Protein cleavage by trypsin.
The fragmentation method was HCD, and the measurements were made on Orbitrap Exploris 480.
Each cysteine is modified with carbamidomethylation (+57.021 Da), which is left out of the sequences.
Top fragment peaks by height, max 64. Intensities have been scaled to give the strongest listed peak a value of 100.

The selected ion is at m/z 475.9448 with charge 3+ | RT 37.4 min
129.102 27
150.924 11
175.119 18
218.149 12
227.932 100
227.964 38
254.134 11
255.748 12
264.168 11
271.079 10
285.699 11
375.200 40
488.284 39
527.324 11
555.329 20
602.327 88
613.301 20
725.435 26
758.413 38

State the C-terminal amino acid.
R, arginine.

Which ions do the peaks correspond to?
175.119 (y1), 375.200 (y3), 488.284 (y4), 555.329 (b6), 602.327 (y5), 725.435 (b8), 758.413 (y7)

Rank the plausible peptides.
{"AGKQGLLGVNIAER": 0.99}

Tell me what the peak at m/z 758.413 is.
m/z 758.413 = y7; the last 7 residues (GVNIAER), charge 1+.